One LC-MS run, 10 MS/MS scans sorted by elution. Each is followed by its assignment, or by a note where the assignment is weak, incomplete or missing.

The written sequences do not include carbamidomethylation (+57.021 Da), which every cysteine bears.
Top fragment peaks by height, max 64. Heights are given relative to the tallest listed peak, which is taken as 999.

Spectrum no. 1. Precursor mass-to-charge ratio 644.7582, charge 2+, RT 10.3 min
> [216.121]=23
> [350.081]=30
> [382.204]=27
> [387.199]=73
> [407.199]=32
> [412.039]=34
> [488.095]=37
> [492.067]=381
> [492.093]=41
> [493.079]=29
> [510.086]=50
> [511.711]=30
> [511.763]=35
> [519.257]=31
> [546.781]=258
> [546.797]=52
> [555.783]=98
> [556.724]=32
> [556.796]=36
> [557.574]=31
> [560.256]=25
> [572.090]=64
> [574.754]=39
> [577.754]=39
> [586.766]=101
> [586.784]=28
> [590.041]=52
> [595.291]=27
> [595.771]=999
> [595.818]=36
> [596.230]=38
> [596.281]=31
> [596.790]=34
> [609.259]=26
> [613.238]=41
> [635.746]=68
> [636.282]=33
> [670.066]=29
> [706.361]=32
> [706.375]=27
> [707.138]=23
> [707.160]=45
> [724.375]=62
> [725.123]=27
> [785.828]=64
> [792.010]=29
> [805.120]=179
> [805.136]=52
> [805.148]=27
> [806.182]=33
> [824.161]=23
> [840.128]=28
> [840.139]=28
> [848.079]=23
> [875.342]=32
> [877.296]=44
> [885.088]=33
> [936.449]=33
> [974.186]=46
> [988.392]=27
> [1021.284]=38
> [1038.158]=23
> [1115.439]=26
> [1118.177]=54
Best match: APVSGS[Phospho]RS[Phospho]PDR - 0.70 / APVS[Phospho]GSRS[Phospho]PDR - 0.15 / something unlisted - 0.15
Matched peaks for the leading candidate: 387.199 is y3, 877.296 is y6, 560.256 is y10-H3PO4²⁺, 595.771 is precursor-H3PO4²⁺, 635.746 is precursor-H2O²⁺

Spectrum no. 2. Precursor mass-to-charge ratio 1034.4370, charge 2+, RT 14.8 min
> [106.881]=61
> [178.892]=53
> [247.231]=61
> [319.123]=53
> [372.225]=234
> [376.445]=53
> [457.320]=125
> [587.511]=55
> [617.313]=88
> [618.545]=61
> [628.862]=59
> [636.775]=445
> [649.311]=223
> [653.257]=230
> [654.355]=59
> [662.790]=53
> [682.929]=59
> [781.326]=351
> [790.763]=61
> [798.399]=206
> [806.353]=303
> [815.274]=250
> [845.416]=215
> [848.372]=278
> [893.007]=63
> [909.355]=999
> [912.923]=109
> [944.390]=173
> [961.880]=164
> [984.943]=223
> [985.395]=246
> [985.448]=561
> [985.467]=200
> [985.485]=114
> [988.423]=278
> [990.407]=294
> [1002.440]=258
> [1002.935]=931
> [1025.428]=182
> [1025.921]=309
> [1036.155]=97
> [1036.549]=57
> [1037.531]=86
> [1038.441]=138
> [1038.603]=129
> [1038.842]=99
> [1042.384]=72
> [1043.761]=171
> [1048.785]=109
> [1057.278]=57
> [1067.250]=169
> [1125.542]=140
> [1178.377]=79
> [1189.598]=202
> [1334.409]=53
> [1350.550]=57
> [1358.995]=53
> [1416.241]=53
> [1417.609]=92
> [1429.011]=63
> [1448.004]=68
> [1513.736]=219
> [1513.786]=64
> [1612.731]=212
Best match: M[Oxidation]KT[Phospho]PVQYS[Phospho]QQQNSPQK - 0.70 / M[Oxidation]KT[Phospho]PVQYSQQQNS[Phospho]PQK - 0.20
Matched peaks for the leading candidate: 372.225 is y3, 806.353 is y13²⁺, 781.326 is b6, 944.390 is b7, 1513.736 is y13-H3PO4, 848.372 is b14-H3PO4²⁺, 985.448 is precursor-H3PO4²⁺, 1002.440 is precursor-CH4SO²⁺, 1025.428 is precursor-H2O²⁺, 1025.921 is precursor-NH3²⁺

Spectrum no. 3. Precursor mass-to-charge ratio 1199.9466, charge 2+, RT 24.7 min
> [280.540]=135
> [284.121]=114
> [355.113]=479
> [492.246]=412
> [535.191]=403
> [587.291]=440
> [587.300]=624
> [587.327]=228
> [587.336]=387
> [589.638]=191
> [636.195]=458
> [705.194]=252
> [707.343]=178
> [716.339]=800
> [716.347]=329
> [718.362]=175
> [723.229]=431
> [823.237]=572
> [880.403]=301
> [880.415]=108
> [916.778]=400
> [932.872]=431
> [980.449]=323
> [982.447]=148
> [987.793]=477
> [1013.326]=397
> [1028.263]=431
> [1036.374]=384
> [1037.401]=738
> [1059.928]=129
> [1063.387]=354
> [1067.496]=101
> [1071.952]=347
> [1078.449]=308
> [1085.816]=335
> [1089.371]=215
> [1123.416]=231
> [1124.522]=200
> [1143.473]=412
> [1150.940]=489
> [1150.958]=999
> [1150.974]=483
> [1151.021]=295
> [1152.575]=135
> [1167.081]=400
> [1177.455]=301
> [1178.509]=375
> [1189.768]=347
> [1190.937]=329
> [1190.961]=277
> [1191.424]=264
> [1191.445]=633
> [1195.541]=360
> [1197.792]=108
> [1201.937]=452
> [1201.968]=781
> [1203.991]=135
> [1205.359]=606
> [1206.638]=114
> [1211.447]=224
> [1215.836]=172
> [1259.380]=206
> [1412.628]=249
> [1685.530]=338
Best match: EDSCSGSDAGS[Phospho]AAGSTYEPSPMR - 0.35 / EDSCSGS[Phospho]DAGSAAGSTYEPSPMR - 0.25 / EDSCS[Phospho]GSDAGSAAGSTYEPSPMR - 0.15 / EDS[Phospho]CSGSDAGSAAGSTYEPSPMR - 0.10
Matched peaks for the leading candidate: 587.300 is y5, 716.339 is y6, 980.449 is y8, 1067.496 is y9, 1124.522 is y10, 1195.541 is y11, 636.195 is b6, 723.229 is b7, 1178.509 is y11-NH3, 1150.958 is precursor-H3PO4²⁺, 1190.937 is precursor-H2O²⁺, 1191.424 is precursor-NH3²⁺, 1191.445 is precursor-H2O²⁺ iso1

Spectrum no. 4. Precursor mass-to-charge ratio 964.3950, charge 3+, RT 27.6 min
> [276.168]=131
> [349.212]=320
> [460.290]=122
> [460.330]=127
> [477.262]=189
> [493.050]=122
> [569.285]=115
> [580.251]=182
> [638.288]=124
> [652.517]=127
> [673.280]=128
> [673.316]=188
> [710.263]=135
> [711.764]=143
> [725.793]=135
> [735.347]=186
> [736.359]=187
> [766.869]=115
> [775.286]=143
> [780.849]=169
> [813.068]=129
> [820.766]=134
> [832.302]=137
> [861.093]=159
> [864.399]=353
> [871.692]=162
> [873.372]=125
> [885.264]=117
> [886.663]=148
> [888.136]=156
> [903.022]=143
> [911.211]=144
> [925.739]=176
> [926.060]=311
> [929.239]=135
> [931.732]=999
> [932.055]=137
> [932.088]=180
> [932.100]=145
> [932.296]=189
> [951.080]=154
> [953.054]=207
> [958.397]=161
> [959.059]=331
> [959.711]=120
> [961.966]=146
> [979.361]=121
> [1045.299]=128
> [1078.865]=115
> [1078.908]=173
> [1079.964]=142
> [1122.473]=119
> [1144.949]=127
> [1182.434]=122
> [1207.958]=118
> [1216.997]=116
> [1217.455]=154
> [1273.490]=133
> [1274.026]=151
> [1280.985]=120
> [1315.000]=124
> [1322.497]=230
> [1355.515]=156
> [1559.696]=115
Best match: ALFKPPEDSQDDESDS[Phospho]DAEEEQTTK - 0.85 / something unlisted - 0.15
Chemical formula: C115H176N29O56P; Calculated mass: 2890.1553 Da
Matched peaks: 349.212 is y3, 477.262 is y4, 735.347 is y6, 864.399 is y7, 1217.455 is y10, 710.263 is y12²⁺, 832.302 is y14²⁺, 903.022 is y23³⁺, 460.290 is b4, 1559.696 is b14, 1078.908 is b19²⁺, 1207.958 is b21²⁺, 1322.497 is b23²⁺, 725.793 is y13-H3PO4²⁺, 931.732 is precursor-H3PO4³⁺, 958.397 is precursor-H2O³⁺

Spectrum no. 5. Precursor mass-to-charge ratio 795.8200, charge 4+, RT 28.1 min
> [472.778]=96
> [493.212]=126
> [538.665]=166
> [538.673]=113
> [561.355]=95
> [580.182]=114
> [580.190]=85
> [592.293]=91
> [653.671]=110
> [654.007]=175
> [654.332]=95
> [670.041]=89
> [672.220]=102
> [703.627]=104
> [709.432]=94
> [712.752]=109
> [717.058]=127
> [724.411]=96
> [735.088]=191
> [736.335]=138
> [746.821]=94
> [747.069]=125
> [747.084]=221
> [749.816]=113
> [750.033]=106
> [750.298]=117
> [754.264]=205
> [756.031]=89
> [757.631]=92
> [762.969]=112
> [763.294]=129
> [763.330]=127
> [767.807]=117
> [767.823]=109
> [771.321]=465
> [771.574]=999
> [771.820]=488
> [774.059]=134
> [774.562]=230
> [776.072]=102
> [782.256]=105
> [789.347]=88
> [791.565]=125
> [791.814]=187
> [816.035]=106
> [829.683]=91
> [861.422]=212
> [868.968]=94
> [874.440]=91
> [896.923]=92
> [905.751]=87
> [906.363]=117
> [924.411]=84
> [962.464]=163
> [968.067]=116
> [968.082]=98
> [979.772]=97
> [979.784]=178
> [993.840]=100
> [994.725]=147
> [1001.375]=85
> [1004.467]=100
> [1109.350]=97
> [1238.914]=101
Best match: S[Phospho]PQNDDHS[Phospho]DTDSEENRDNQQFLTTVK - 0.35 / S[Phospho]PQNDDHSDT[Phospho]DSEENRDNQQFLTTVK - 0.15 / S[Phospho]PQNDDHSDTDS[Phospho]EENRDNQQFLTTVK - 0.05 / something unlisted - 0.45
Matched peaks for the leading candidate: 561.355 is y5, 861.422 is y14²⁺, 962.464 is y16²⁺, 782.256 is b19³⁺, 1004.467 is y17-NH3²⁺, 580.190 is b10-H3PO4²⁺, 771.321 is precursor-H3PO4⁴⁺, 791.565 is precursor-NH3⁴⁺, 771.574 is precursor-H3PO4⁴⁺ iso1, 771.820 is precursor-H3PO4⁴⁺ iso2, 791.814 is precursor-NH3⁴⁺ iso1

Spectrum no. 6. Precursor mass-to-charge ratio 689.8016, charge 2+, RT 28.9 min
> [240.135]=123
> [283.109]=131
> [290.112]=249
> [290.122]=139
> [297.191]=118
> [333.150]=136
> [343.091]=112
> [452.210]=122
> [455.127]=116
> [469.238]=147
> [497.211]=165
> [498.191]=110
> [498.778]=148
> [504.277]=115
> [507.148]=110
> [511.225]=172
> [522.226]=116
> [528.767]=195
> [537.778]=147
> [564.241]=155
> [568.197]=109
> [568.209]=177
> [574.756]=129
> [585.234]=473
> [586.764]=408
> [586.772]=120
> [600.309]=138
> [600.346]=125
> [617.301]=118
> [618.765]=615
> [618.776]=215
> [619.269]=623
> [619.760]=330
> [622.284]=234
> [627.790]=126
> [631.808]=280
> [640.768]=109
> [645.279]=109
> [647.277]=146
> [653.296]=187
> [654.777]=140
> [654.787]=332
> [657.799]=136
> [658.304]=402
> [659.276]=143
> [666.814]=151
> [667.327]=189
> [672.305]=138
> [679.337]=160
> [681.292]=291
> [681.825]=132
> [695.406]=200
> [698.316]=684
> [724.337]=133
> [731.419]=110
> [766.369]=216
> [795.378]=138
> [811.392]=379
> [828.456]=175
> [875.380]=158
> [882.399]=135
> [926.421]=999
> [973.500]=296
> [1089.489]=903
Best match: AAM[Oxidation]YDIISS[Phospho]PSK - 0.65 / AAM[Oxidation]YDIISSPS[Phospho]K - 0.30
Matched peaks for the leading candidate: 498.191 is y4, 585.234 is y5, 698.316 is y6, 811.392 is y7, 926.421 is y8, 1089.489 is y9, 618.765 is y10²⁺, 290.112 is b3, 568.209 is b5, 681.292 is b6, 568.197 is y5-NH3, 600.346 is y6-H3PO4, 828.456 is y8-H3PO4, 586.764 is y10-CH4SO²⁺, 645.279 is y11-H2O²⁺, 653.296 is a6, 657.799 is precursor-CH4SO²⁺, 619.269 is y10²⁺ iso1

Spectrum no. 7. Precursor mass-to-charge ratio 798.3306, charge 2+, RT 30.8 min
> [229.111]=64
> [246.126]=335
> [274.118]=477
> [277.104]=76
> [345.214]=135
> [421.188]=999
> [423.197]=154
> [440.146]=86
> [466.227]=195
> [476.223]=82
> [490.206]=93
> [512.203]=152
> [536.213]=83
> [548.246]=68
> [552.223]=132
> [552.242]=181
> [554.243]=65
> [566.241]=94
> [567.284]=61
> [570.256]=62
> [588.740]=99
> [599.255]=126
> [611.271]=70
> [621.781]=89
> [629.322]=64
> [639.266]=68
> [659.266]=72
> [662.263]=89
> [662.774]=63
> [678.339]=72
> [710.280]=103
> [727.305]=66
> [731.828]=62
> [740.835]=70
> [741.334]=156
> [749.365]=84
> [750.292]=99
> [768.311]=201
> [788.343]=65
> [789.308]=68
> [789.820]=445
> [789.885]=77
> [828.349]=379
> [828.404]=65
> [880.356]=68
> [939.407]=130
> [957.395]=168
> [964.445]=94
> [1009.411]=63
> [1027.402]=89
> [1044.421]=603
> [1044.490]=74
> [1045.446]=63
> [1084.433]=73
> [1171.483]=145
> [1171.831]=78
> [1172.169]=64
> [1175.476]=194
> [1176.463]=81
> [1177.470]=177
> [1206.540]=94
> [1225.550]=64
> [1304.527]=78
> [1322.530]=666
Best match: CIFMSETQSS[Phospho]PTK - 0.95
Chemical formula: C63H103N16O26PS2; Calculated mass: 1594.6408 Da
Matched peaks: 345.214 is y3, 512.203 is y4, 599.255 is y5, 727.305 is y6, 828.349 is y7, 957.395 is y8, 1044.421 is y9, 1175.476 is y10, 1322.530 is y11, 274.118 is b2, 421.188 is b3, 552.223 is b4, 639.266 is b5, 768.311 is b6, 1084.433 is b9, 629.322 is y6-H3PO4, 710.280 is y6-NH3, 1027.402 is y9-NH3, 1304.527 is y11-H2O, 750.292 is b6-H2O, 246.126 is a2, 611.271 is a5, 789.308 is precursor-H2O²⁺, 789.820 is precursor-NH3²⁺

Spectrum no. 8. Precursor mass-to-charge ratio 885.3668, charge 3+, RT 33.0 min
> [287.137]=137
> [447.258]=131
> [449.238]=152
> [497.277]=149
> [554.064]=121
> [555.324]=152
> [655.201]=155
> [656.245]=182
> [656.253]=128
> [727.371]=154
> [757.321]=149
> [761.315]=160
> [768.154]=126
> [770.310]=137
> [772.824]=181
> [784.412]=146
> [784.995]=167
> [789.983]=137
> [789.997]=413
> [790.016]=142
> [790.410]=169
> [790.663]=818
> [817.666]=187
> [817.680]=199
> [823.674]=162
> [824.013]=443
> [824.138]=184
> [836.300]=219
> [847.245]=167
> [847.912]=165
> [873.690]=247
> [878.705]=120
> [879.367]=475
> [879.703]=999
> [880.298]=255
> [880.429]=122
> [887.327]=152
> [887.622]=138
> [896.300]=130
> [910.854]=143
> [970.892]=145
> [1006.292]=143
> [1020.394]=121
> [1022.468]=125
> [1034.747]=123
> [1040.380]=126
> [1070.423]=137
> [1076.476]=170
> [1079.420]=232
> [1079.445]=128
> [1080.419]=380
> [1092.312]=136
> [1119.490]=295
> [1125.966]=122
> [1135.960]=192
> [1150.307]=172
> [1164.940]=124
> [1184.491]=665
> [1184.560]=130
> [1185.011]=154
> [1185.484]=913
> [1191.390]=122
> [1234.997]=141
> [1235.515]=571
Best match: GQTPLTEGSEDLDGHS[Phospho]DPEESFAR - 0.60 / GQTPLTEGSEDLDGHSDPEES[Phospho]FAR - 0.30
Matched peaks for the leading candidate: 656.253 is y11²⁺, 770.310 is y13²⁺, 1079.420 is y19²⁺, 1135.960 is y20²⁺, 1184.491 is y21²⁺, 789.997 is y21³⁺, 1234.997 is y22²⁺, 823.674 is y22³⁺, 287.137 is b3, 497.277 is b5, 727.371 is b7, 761.315 is y13-H2O²⁺, 1020.394 is y18-NH3²⁺, 1070.423 is y19-H2O²⁺, 879.367 is precursor-H2O³⁺, 879.703 is precursor-NH3³⁺, 824.013 is y22³⁺ iso1

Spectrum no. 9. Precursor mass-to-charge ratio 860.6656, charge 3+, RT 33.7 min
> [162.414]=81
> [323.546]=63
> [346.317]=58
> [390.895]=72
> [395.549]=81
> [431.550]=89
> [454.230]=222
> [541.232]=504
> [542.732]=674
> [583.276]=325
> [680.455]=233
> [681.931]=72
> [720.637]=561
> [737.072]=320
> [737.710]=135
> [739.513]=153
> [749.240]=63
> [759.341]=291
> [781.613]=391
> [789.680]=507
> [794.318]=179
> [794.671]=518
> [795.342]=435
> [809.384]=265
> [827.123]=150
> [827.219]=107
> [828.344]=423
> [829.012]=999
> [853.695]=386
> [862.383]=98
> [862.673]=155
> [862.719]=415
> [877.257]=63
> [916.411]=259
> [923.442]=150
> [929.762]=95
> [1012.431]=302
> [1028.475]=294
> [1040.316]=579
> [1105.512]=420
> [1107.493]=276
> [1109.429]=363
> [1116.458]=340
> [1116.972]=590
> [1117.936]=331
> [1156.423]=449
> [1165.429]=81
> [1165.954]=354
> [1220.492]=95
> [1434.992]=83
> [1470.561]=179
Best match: SYIGSNHSS[Phospho]LGSMS[Phospho]PSNMEGYSK - 0.35 / SYIGSNHS[Phospho]SLGSMS[Phospho]PSNMEGYSK - 0.25 / SYIGSNHSSLGS[Phospho]MS[Phospho]PSNMEGYSK - 0.15 / something unlisted - 0.25
Matched peaks for the leading candidate: 454.230 is y4, 583.276 is y5, 828.344 is y7, 1012.431 is y9, 1165.429 is y21²⁺, 759.341 is b7, 541.232 is y10-H3PO4²⁺, 1116.458 is y21-H3PO4²⁺, 1156.423 is y21-H2O²⁺, 1028.475 is b10-H3PO4, 1109.429 is b10-NH3, 1470.561 is b14-H3PO4

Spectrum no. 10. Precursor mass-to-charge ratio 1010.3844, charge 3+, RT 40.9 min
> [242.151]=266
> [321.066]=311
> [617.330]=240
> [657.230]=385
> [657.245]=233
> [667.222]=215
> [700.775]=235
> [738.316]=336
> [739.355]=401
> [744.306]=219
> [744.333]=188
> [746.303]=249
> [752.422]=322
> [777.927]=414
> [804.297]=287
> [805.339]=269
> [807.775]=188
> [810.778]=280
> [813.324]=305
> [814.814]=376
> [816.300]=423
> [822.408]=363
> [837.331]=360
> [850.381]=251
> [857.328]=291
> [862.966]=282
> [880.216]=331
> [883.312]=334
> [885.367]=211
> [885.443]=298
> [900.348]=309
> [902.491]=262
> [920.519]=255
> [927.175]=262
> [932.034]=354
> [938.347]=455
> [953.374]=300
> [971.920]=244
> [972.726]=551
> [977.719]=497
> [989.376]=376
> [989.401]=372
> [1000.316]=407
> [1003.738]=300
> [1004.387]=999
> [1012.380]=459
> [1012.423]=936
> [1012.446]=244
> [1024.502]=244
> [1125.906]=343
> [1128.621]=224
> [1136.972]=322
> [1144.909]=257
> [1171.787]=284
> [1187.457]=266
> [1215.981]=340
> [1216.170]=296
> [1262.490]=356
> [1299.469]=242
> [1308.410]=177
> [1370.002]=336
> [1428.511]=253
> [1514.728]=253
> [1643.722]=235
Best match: RPS[Phospho]PPEPWDEEDGASCSTFFGS[Phospho]EER - 0.85 / something unlisted - 0.15
Chemical formula: C122H175N33O52P2S; Calculated mass: 3028.1260 Da
Matched peaks: 657.230 is y5, 804.297 is y6, 1299.469 is y10, 744.306 is b6, 700.775 is b11²⁺, 989.376 is b17²⁺, 1428.511 is y24-NH3²⁺, 813.324 is b14-H2O²⁺, 857.328 is b15-NH3²⁺, 977.719 is precursor-H3PO4³⁺, 1004.387 is precursor-H2O³⁺

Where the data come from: Species of origin: Homo sapiens. Conditions of this sample: strain: HEK293T; material: cell lysate; extract: TiO2 phosphopeptide enrichment; genotype: GFP only (control). enzyme=trypsin.